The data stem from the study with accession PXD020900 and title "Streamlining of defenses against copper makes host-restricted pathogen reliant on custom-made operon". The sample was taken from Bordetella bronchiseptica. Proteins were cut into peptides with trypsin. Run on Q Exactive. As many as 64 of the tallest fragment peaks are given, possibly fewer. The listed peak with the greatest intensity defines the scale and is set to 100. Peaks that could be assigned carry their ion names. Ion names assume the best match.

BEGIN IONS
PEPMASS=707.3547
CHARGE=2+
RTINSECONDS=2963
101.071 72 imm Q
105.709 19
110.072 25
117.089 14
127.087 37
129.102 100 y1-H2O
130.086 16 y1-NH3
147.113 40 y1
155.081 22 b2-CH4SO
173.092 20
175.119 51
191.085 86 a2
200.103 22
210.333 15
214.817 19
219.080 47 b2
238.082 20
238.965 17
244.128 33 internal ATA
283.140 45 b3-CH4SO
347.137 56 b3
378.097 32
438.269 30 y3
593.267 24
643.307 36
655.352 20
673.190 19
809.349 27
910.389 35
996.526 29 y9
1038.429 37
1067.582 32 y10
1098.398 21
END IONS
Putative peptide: M[+15.9949]AQATAAVTDKYK
Confidence: good
Elemental formula: C60H100N16O21S
Monoisotopic mass: 1412.6970 Da
Share of listed intensity explained: 54%
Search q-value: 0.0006
Precursor neutral mass: 1412.695 Da
Likely interfering peptide: M[+15.9949]DDQTSEASMER [z=2] - y1 175.119, b3 378.097, y5 593.267, y7 809.349, y8 910.389